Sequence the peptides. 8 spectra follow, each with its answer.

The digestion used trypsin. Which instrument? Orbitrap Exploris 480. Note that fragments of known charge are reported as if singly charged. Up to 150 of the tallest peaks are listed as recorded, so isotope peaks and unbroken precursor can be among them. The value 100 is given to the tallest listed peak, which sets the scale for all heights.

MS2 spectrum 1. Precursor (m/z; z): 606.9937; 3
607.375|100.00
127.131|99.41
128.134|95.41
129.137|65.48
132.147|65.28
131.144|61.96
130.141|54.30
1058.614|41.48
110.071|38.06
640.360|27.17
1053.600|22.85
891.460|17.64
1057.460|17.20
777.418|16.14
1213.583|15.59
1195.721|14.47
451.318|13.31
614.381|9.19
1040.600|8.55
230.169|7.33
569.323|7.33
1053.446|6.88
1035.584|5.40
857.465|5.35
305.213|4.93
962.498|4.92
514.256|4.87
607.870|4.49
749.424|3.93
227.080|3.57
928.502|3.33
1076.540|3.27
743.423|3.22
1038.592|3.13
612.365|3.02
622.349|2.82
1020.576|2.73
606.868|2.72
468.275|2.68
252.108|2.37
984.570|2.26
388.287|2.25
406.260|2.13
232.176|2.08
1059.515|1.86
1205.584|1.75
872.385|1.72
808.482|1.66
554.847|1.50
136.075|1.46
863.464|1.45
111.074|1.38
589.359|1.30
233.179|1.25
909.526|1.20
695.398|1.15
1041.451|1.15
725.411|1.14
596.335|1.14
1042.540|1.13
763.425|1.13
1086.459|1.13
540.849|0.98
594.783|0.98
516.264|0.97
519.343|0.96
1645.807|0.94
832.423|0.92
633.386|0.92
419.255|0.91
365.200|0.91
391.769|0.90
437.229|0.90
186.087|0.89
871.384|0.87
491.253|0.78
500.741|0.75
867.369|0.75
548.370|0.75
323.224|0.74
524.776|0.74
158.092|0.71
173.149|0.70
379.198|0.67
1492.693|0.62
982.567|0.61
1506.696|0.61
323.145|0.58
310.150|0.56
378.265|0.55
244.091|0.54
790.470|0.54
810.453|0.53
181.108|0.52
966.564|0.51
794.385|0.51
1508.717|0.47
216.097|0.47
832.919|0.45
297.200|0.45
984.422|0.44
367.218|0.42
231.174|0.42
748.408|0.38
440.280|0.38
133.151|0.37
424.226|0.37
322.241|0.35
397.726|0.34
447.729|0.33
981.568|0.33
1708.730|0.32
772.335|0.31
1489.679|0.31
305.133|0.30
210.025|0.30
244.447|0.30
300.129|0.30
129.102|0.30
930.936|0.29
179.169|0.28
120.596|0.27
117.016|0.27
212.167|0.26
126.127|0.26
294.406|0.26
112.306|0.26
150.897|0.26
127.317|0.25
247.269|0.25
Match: [TMTpro]-YTAHNANEYK[TMTpro]
Reliability: very high
Assignments:
110.07,H immonium
111.07,H immonium M+1
126.13,reporter
127.13,reporter
128.13,reporter
129.14,reporter
130.14,reporter
131.14,reporter
132.15,reporter
133.15,reporter
136.08,Y immonium
158.09,internal NA-CO
186.09,internal NA
216.10,internal NE-CO
244.09,internal NE
252.11,internal HN
300.13,internal NAN
305.21,intact tag
310.15,internal TAH
323.15,internal AHN
437.23,b5-H2O^2
440.28,a1
451.32,y1
468.28,b1
569.32,b2
594.78,b8-NH3^2
612.37,a3
614.38,y2
622.35,b3-H2O
640.36,b3
725.41,y3-H2O
743.42,y3
749.42,a4
777.42,b4
857.47,y4
863.46,a5
891.46,b5
928.50,y5
962.50,b6
1042.54,y6
1059.52,b7-NH3
1076.54,b7
1205.58,b8

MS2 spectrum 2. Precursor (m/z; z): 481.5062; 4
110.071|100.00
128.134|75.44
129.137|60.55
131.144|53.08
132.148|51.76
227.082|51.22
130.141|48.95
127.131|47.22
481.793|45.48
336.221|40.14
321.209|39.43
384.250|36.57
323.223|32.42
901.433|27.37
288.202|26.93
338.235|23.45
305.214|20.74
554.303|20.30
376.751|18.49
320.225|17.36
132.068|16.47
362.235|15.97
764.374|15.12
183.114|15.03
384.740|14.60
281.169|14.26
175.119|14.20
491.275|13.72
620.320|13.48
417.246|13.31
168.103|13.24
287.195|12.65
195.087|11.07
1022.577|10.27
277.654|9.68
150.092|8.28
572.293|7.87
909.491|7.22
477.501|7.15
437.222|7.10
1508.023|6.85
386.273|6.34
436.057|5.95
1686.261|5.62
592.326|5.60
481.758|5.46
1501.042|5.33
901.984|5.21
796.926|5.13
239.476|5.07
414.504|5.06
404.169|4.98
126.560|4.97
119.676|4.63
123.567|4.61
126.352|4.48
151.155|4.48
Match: [TMTpro]-GEESGHIQQVHEIR
Reliability: very high
Assignments:
110.07,H immonium
127.13,reporter
128.13,reporter
129.14,reporter
130.14,reporter
131.14,reporter
132.15,reporter
175.12,y1
277.65,y4^2
288.20,y2
305.21,intact tag
362.24,b1
417.25,y3
491.28,b2
554.30,y4
592.33,a3
620.32,b3
764.37,b5
901.43,b6
909.49,y7
1022.58,y8

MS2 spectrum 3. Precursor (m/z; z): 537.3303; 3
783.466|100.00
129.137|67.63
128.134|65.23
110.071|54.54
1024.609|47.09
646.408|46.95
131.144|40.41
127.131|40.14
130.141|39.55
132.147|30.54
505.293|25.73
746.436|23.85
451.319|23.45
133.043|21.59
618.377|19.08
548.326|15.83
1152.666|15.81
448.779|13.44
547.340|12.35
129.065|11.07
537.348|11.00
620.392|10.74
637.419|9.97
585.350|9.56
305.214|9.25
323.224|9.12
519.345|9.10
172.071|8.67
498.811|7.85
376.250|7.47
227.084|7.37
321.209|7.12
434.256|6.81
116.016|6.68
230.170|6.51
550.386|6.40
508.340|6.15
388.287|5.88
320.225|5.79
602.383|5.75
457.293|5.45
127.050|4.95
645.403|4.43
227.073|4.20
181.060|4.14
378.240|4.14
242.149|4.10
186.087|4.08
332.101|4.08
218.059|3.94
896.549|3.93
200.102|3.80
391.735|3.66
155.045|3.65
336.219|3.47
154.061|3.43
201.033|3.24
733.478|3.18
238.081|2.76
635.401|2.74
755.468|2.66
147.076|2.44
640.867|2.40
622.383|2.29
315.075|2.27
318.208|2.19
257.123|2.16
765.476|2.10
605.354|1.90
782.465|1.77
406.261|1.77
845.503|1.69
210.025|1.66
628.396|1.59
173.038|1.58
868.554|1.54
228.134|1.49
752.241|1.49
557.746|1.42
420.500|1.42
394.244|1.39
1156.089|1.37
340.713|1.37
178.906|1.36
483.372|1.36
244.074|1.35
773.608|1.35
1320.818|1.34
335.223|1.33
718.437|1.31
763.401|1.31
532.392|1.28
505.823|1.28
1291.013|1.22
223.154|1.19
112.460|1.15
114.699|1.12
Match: [TMTpro]-AEIQVQSVK[TMTpro]
Reliability: very high
Assignments:
127.13,reporter
128.13,reporter
129.14,reporter
130.14,reporter
131.14,reporter
132.15,reporter
305.21,intact tag
376.25,b1
451.32,y1
505.29,b2
550.39,y2
618.38,b3
620.39,y3-NH3
637.42,y3
718.44,a4
746.44,b4
765.48,y4
845.50,b5

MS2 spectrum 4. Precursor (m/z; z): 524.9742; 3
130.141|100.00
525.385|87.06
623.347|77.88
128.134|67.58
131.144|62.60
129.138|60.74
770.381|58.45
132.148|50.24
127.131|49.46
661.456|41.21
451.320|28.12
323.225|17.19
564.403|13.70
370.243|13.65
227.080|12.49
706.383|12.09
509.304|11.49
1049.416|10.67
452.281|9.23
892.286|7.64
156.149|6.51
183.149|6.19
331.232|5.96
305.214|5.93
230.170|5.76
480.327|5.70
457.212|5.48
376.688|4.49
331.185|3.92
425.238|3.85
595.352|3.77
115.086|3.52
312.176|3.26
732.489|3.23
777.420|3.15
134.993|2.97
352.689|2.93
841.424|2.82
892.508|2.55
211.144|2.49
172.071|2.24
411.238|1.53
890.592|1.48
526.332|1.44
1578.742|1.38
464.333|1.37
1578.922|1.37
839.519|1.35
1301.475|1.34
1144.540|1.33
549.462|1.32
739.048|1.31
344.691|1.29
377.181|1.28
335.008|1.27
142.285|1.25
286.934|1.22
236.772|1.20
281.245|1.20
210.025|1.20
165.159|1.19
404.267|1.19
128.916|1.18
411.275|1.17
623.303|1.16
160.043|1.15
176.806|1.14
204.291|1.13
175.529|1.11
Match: [TMTpro]-FGNM[Oxidation]AAPLK[TMTpro]
Reliability: very high
Assignments:
127.13,reporter
128.13,reporter
129.14,reporter
130.14,reporter
131.14,reporter
132.15,reporter
172.07,internal GN
183.15,internal PL-CO
211.14,internal PL
305.21,intact tag
331.23,y3^2
451.32,y1
452.28,b1
509.30,b2
564.40,y2
595.35,a3
623.35,b3
661.46,y3
706.38,b4-CH4SO
732.49,y4
770.38,b4
777.42,b5-CH4SO
841.42,b5

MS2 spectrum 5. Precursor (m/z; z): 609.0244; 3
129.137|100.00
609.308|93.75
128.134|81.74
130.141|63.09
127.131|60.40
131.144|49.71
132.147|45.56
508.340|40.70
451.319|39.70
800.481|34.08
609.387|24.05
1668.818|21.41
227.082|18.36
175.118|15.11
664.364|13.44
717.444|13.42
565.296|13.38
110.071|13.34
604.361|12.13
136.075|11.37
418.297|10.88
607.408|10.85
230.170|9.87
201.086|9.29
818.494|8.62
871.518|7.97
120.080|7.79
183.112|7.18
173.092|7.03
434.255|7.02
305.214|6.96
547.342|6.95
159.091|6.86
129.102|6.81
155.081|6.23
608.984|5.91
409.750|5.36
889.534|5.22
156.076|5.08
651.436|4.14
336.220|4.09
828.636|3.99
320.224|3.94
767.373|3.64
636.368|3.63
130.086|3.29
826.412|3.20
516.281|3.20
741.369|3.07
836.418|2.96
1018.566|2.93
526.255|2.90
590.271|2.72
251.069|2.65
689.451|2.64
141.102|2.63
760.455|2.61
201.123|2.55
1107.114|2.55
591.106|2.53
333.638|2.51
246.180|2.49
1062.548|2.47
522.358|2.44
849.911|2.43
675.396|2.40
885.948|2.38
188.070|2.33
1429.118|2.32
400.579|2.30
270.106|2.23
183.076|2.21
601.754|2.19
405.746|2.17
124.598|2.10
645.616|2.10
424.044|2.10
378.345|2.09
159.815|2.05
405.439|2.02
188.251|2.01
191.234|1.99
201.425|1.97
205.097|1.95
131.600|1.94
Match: [TMTpro]-IEGITAEAEVGK[TMTpro]
Reliability: very high
Assignments:
127.13,reporter
128.13,reporter
129.14,reporter
130.14,reporter
131.14,reporter
132.15,reporter
305.21,intact tag
418.30,b1
451.32,y1
508.34,y2
547.34,b2
604.36,b3
607.41,y3
689.45,a4
717.44,b4
800.48,b5-H2O
818.49,b5
871.52,b6-H2O
889.53,b6
1018.57,b7

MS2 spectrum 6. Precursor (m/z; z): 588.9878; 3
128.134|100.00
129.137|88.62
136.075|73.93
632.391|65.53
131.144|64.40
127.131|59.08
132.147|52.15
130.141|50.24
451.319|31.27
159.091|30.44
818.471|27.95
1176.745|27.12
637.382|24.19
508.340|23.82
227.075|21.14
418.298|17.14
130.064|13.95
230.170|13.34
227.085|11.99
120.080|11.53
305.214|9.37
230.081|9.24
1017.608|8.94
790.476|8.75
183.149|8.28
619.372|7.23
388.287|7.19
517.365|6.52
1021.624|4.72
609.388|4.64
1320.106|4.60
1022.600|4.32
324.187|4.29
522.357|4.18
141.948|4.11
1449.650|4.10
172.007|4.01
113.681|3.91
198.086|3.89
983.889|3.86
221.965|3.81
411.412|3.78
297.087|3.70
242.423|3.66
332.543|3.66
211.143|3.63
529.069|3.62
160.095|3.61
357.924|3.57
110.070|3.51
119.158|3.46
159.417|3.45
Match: [TMTpro]-IVDWYM[Oxidation]EGK[TMTpro]
Reliability: very high
Assignments:
127.13,reporter
128.13,reporter
129.14,reporter
130.14,reporter
131.14,reporter
132.15,reporter
136.08,Y immonium
159.09,W immonium
160.10,W immonium M+1
305.21,intact tag
418.30,b1
451.32,y1
508.34,y2
517.37,b2
619.37,y3-H2O
632.39,b3
637.38,y3
790.48,a4
818.47,b4

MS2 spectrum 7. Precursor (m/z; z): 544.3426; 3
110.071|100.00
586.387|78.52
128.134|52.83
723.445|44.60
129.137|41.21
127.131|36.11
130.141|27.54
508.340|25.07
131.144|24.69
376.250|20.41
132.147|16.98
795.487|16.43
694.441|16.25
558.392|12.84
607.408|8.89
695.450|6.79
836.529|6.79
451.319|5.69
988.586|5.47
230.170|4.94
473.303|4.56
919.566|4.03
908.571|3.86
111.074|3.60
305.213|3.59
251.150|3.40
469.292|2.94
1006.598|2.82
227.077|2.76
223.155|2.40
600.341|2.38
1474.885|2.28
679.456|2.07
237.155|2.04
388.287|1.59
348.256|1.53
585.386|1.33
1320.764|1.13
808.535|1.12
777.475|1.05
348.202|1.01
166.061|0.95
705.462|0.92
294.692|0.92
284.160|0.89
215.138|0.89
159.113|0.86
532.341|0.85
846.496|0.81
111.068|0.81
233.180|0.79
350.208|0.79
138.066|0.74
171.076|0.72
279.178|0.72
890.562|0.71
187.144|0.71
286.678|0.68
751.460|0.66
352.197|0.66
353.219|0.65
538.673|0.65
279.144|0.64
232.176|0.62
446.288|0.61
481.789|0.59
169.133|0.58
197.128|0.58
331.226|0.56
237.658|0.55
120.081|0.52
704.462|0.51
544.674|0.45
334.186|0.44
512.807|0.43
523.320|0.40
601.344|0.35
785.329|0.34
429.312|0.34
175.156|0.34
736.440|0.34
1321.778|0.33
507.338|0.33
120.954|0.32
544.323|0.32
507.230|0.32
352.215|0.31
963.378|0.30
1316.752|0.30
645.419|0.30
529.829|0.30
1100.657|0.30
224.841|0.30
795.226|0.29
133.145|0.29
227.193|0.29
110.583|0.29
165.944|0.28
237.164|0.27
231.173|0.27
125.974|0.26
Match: [TMTpro]-APLHLTSVGK[TMTpro]
Reliability: very high
Assignments:
110.07,H immonium
111.07,H immonium M+1
127.13,reporter
128.13,reporter
129.14,reporter
130.14,reporter
131.14,reporter
132.15,reporter
133.15,reporter
187.14,internal LT-CO
197.13,internal LT-H2O
215.14,internal LT
223.16,internal LH-CO
251.15,internal LH
305.21,intact tag
334.19,internal HLT-H2O
348.20,internal PLH
348.26,a1
352.20,internal HLT
353.22,b4-H2O^2
376.25,b1
451.32,y1
469.29,b6^2
473.30,b2
508.34,y2
512.81,b7^2
523.32,y7^2
558.39,a3
586.39,b3
607.41,y3
694.44,y4
695.45,a4
723.45,b4
777.48,y5-H2O
795.49,y5
808.54,a5
836.53,b5
890.56,y6-H2O
908.57,y6
919.57,b6-H2O
1006.60,b7-H2O

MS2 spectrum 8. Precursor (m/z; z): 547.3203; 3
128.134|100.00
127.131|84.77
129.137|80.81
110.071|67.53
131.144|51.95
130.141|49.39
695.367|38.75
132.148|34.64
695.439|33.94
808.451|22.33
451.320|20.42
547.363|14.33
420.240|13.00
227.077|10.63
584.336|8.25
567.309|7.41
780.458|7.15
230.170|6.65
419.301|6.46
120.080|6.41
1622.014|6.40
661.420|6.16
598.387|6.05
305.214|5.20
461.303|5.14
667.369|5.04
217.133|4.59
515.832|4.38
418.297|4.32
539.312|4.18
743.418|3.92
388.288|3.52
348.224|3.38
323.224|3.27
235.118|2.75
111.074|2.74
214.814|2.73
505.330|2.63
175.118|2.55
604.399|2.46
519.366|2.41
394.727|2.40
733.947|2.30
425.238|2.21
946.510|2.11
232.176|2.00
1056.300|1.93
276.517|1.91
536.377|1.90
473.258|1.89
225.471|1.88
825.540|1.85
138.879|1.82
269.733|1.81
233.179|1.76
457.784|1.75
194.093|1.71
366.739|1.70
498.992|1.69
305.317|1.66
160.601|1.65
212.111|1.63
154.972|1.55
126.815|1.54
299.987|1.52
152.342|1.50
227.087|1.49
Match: [TMTpro]-DFQLHPFK[TMTpro]
Reliability: very high
Assignments:
110.07,H immonium
111.07,H immonium M+1
120.08,F immonium
127.13,reporter
128.13,reporter
129.14,reporter
130.14,reporter
131.14,reporter
132.15,reporter
235.12,internal HP
305.21,intact tag
348.22,y3^2
420.24,b1
451.32,y1
473.26,b5^2
539.31,a2
567.31,b2
598.39,y2
667.37,a3
695.37,b3
695.44,y3
780.46,a4
808.45,b4